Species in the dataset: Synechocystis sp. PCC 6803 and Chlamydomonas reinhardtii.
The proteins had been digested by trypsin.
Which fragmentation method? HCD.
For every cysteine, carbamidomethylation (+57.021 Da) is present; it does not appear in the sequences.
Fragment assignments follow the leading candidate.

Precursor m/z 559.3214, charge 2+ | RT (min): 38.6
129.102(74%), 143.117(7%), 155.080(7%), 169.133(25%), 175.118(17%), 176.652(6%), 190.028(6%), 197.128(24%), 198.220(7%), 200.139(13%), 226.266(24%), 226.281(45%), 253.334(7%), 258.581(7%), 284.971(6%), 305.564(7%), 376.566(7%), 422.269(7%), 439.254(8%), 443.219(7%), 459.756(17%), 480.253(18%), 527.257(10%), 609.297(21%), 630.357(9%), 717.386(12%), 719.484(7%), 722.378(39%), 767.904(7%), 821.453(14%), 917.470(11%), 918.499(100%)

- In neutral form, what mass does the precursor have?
  A neutral mass of 1116.628 Da follows from (m/z − 1.00728) × 2.

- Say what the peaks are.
  175.118,y1
480.253,y4
609.297,y5
722.378,y6
821.453,y7
918.499,y8
459.756,y8(2+)
200.139,b2
169.133,PV-28 internal
197.128,PV internal
439.254,PVIE internal

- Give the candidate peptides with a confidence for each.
  AKPVIETGFR
Chance of being right: 99%

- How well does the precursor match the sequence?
  Theoretical m/z 559.3218; mass error -0.8 ppm.

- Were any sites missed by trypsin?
  No missed cleavages.